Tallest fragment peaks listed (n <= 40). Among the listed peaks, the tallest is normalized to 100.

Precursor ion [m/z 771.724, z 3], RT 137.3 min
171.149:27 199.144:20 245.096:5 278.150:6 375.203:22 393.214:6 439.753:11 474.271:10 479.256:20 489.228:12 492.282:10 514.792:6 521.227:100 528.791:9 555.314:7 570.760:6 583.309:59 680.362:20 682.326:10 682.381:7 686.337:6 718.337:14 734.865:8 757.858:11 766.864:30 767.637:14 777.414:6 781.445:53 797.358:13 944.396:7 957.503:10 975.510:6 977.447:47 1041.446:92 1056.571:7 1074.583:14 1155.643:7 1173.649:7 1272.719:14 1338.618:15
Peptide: VVPKEEVPPPTVPM(ox)DYSWAR - confident
Explained intensity: 82%
Cleavages seen: 10 of 19
Measured neutral mass: 2312.150 Da
Order not shown by the fragments: P3-E6, P10-T11, Y16-R20
Assignments:
171.149 27 a_2
199.144 20 b_2
245.096 5 internal-PM(ox)
278.150 6 ?
375.203 22 ?
393.214 6 internal-PPPT
439.753 11 b_8 2+
474.271 10 ?
479.256 20 ?
489.228 12 y_8-CH4SO 2+
492.282 10 internal-PPPTV
514.792 6 ?
521.227 100 y_8 2+
528.791 9 ?
555.314 7 ?
570.760 6 y_9 2+
583.309 59 internal-PKEEV
680.362 20 internal-PKEEVP
682.326 10 y_5
682.381 7 b_6
686.337 6 y_12-CH4SO 2+
718.337 14 y_12 2+
734.865 8 y_13-CH4SO 2+
757.858 11 y_13-H2O 2+
766.864 30 y_13 2+
767.637 14 ?
777.414 6 ?
781.445 53 b_7
797.358 13 y_6
944.396 7 y_7
957.503 10 ?
975.510 6 ?
977.447 47 y_8-CH4SO
1041.446 92 y_8
1056.571 7 ?
1074.583 14 ?
1155.643 7 b_11-H2O
1173.649 7 b_11
1272.719 14 b_12
1338.618 15 y_11

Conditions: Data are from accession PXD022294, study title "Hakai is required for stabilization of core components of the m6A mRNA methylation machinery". Sample source (organism): Drosophila melanogaster. The sample: strain: S2R+; material: cells; genotype: control knockdown (lacZ dsRNA). The enzyme used for digestion was trypsin. The instrument in this experiment was Q Exactive Plus; ions were fragmented by HCD.